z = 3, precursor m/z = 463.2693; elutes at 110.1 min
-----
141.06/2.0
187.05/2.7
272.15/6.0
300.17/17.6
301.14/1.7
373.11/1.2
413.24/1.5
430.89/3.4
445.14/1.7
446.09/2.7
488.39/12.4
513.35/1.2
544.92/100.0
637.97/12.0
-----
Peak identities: 513.35 (y2 +HK[TMT6plex]), 430.89 (y5²⁺ +AYL), 488.39 (y6²⁺ +D), 544.92 (y7²⁺ +L), 637.97 (y8²⁺ +W), 413.24 (b3 +LWL), 272.15 (a2), 300.17 (b2 or b5²⁺)
Sequences that fit:
1) LWLDAYLHK[TMT6plex] (firm, 99%)
Modifications: a TMT 6/10/11-plex tag on K9
Formula: C65[13C]4H103N14[15N]O15
Precursor mass error: -0.1 ppm
Backbone bonds with an ion: 5 of 8
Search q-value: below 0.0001
Protein match: Acyl-CoA 6-desaturase (FADS2, O95864)
Position in protein: 436-444
Protein's organism: Homo sapiens
Neutral mass: 1386.786 Da
Residues whose order the peaks leave open: A5-L7, H8-K9

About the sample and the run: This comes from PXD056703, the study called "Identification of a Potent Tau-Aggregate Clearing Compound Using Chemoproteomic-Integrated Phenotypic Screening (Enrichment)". The biological source of the sample is Homo sapiens. Recorded for this sample: strain: SH-SY5Y; material: cell lysate; extract: streptavidin enrichment of probe-labelled proteins. Protease: trypsin. For these measurements the instrument was Orbitrap Fusion Lumos and fragmentation was done by CID. Fragment masses are of low resolution, good to about 0.5 m/z.